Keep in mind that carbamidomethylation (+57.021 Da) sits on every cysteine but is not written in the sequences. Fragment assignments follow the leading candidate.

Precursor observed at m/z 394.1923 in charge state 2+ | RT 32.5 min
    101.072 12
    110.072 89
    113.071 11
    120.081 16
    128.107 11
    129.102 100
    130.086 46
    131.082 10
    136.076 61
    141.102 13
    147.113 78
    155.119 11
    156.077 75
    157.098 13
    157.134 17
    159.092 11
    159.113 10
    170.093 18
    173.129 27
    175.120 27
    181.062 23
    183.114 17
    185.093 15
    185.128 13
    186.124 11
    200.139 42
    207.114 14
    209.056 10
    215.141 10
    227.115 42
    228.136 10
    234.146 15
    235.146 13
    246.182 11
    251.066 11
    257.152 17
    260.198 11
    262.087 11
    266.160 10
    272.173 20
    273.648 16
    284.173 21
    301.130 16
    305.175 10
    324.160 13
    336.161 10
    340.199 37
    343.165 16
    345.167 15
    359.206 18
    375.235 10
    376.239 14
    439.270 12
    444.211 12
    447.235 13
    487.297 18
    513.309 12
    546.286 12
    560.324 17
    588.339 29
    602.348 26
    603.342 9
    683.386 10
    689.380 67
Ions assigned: imm H at 110.072 | y1 at 156.077 | y2 at 227.115 | b2 at 262.087 | y3 at 340.199 | y4 at 439.270
Suggested sequence: NM(+15.99)SVIAH 0.99
Elemental formula: C32H54N10O11S | Calculated monoisotopic mass: 786.3694 Da | Mass error: +0.8 ppm | Cleavages seen: 5 of 6 | Neutral mass: 786.370 Da | Cleavage: one end was not made by the enzyme | Order taken from the database: N1-M2

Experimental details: The sample was digested using trypsin. Fragmentation technique: HCD.